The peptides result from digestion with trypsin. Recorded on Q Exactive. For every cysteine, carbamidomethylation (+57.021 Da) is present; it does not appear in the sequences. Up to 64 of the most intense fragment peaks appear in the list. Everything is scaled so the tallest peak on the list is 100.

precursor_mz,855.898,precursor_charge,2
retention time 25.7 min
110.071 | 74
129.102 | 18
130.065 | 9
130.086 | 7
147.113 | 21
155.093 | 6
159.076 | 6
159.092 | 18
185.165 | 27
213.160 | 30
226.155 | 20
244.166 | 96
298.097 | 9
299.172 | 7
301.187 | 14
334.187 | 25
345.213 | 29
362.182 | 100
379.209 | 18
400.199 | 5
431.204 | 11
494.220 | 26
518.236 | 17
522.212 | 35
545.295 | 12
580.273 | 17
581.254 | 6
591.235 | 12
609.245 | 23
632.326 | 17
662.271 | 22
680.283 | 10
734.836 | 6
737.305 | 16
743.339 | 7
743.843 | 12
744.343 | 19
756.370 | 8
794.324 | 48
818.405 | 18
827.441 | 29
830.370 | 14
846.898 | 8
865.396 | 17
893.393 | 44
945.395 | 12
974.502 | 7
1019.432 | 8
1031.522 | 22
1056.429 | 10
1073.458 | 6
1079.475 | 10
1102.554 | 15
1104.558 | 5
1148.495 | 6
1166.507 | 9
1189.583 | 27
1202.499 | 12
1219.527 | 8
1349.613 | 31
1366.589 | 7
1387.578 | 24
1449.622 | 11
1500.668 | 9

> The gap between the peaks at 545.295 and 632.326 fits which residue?
The residue matching the gap of 87.031 is serine (S), residue mass 87.032.

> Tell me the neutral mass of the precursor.
1709.781 Da. Working: subtract the proton mass 1.00728 from the m/z, then multiply by 2.

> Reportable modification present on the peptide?
Yes. On the peptide: cyclisation to pyroglutamate on the N-terminus.

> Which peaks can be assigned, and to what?
y_1 147.113, y_2 244.166, y_3 345.213, y_5 545.295, y_6 632.326, y_7 818.405, y_9 974.502, y_10 1031.522, y_11 1102.554, y_12 1189.583, y_13 1349.613, y_14^2+ 743.843, b_3 362.182, b_4 522.212, b_5 609.245, b_6 680.283, b_7 737.305, b_8 794.324, b_9 893.393, b_10 1079.475, b_11 1166.507, b_13 1366.589, y_1-H2O 129.102, y_1-NH3 130.086, y_2-H2O 226.155, y_14-H2O^2+ 734.836, b_5-H2O 591.235, b_6-H2O 662.271, b_11-H2O 1148.495, b_12-H2O 1219.527, b_14-H2O 1449.622, a_3 334.187, a_4 494.220, a_5 581.254, a_9 865.396, p-H2O^2+ 846.898, internal SA 159.076, internal HC 298.097, internal GGVW 400.199, H immonium 110.071, W immonium 159.092, y_14^2+ isotope 744.343

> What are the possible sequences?
(pyro)-QIHCSAGGVWSAETPK
Confidence: near certain

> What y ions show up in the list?
y1, y2, y3, y5, y6, y7, y9, y10, y11, y12, y13 and y14.